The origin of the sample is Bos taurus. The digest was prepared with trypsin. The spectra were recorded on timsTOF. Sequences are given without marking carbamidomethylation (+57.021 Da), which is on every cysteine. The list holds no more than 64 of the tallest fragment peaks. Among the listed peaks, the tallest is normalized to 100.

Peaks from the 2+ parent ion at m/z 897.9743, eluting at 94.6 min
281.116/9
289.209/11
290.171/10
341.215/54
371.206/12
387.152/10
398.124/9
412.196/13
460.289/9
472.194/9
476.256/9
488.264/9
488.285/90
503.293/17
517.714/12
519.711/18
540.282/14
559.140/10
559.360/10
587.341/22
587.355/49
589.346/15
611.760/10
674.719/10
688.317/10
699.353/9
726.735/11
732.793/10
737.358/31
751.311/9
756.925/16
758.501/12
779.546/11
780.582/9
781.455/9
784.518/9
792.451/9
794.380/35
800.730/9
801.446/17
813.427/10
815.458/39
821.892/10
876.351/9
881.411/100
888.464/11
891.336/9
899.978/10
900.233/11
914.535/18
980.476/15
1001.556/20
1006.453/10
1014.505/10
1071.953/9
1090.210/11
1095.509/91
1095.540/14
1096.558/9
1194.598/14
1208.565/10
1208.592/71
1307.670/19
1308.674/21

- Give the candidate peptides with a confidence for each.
  NILFVIDVSGSM[Oxidation]WGIK
Confidence: 0.99

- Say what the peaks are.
  341.22 b_3
460.29 a_4
488.29 b_4
503.29 y_4
587.36 b_5
737.36 y_6
794.38 y_7
815.46 b_7
881.41 y_8
914.54 b_8
980.48 y_9
1001.56 b_9
1095.51 y_10
1208.59 y_11
1307.67 y_12
1308.67 y_12 13C

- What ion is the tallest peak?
  At m/z 881.411 the ion is y_8, which denotes the last 8 residues (SGSMWGIK), charge 1+.

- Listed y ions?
  y4, y6, y7, y8, y9, y10, y11 and y12.

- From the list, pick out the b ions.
  b3, b4, b5, b7, b8 and b9.